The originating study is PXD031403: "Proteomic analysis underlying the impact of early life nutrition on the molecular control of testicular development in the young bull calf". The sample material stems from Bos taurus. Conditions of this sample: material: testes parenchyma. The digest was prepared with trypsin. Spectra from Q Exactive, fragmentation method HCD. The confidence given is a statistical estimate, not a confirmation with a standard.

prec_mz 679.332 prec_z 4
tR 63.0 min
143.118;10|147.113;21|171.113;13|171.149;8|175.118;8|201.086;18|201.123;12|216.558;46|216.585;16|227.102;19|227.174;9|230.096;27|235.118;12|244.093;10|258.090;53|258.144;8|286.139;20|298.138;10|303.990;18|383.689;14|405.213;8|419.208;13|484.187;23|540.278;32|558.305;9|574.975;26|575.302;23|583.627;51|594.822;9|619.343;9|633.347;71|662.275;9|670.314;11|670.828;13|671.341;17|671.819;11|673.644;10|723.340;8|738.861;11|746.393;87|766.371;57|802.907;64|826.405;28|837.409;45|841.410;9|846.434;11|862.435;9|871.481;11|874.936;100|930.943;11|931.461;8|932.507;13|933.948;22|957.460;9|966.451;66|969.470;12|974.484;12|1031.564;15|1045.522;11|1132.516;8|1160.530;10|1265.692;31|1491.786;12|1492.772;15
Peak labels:
175.118	y1
201.086	internal EA
227.102	internal PE
230.096	internal PC(+57.02)-CO
235.118	internal PH
258.090	internal PC(+57.02)
298.138	internal PEA
383.689	b8++
419.208	b9++
484.187	internal EPC(+57.02)P
540.278	b6
583.627	y15+++
619.343	y5
633.347	y11++
746.393	y13++
766.371	b8
826.405	y14++
837.409	b9
874.936	y15++
930.943	y16-NH3++
932.507	y8
966.451	b10
1031.564	y9
1265.692	y11
1491.786	y13
Interpretation: KPEAGGPEAEPC(+57.02)PEPHVEALETLTR 90%
PTMs: carbamidomethylation on C12; Calculated monoisotopic mass: 2713.3017 Da; Share of listed intensity explained: 59%; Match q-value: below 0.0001; From protein: WD repeat-containing protein 91 (WDR91, Q2HJE1); Protein's organism: Bos taurus; Measured neutral mass: 2713.299 Da; Order not fixed by the main ion series: K1-G6, P7-E8, P13-E14, P15-H16, E18-L20, E21-T24